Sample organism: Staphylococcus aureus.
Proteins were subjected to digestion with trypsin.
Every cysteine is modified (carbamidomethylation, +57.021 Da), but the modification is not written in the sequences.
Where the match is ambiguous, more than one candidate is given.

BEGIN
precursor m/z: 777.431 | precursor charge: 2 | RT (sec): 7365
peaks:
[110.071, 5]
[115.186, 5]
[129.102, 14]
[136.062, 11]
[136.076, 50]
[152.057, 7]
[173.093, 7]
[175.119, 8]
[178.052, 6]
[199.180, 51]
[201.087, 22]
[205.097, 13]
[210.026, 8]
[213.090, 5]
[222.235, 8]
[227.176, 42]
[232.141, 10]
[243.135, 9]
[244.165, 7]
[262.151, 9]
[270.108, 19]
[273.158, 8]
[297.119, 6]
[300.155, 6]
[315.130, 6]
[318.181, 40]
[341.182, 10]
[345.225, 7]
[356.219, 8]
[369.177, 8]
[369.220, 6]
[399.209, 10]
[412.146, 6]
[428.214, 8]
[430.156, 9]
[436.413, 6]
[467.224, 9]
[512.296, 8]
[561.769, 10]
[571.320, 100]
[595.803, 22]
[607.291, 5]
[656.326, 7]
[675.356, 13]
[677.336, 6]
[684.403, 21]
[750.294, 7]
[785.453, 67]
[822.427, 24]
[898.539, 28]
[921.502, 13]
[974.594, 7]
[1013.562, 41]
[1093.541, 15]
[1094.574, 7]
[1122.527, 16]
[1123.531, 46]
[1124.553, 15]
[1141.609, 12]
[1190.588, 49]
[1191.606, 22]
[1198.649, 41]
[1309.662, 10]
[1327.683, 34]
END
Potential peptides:
- ILEGQDITLPELGR, 99%
Modified residues: none | Elemental formula: C68H116N18O23 | Matched intensity: 46% | Cleavages seen: 10 of 13 | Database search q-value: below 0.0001
Peak identities:
- y5, 571.320
- y7, 785.453
- a2, 199.180
- b2, 227.176
- y9, 1013.562
- y11, 1198.649
- y12, 1327.683
- y8, 898.539
- y6, 684.403
- y12-H2O, 1309.662
- y2, 232.141
- internal LE, 243.135
- internal EGQD, 430.156
- internal LEGQ, 428.214
- y1, 175.119
- b3, 356.219
- b6, 656.326
- y3, 345.225
- internal EGQ-H2O, 297.119
- internal EGQ, 315.130
- internal LEG, 300.155